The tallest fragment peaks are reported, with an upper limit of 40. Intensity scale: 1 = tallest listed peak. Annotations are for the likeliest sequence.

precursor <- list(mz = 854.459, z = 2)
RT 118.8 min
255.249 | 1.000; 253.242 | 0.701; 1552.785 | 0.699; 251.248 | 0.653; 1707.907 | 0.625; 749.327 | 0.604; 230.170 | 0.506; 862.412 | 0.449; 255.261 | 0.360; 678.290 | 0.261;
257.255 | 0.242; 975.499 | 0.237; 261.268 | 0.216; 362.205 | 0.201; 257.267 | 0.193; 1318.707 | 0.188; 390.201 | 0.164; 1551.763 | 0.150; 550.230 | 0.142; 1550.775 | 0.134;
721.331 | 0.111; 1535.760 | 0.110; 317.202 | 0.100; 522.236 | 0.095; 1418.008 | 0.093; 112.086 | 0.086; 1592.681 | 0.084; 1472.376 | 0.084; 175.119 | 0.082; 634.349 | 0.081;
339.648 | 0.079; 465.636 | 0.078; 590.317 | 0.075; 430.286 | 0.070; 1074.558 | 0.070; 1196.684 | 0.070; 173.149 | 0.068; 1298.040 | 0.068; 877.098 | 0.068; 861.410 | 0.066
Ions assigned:
* 175.119 = y1 +R
* 634.349 = y6
* 1318.707 = y13
* 390.201 = b1 +(tmt)-C(cam)
* 550.230 = b2 +C(cam)
* 678.290 = b4 +AG
* 749.327 = b5 +A
* 862.412 = b6 +I
* 975.499 = b7 +I
* 1074.558 = b8 +V
* 362.205 = a1
* 522.236 = a2
* 721.331 = a5
* 1707.907 = p
* 112.086 = imm R-NH3
* 230.170 = tag ion
Putative peptide: (tmt)-C(cam)C(cam)AGAIIVLTTSGR
Estimated probability: 99%
PTMs: a TMT 6/10/11-plex tag on the N-terminus, carbamidomethylation on C1 and carbamidomethylation on C2
Intensity explained: 42%
Observed mass: 1706.903 Da

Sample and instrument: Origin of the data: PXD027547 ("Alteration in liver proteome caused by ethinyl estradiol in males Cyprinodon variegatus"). Species: Cyprinodon variegatus. Sample details: run type: fraction series; material: liver; sex: male; TMT mix: 5 ethinyl estradiol 100 ng/L pools and 5 solvent control (DMSO) pools; time: 7 days exposure. The digesting enzyme was trypsin. Recorded on LTQ Orbitrap Elite.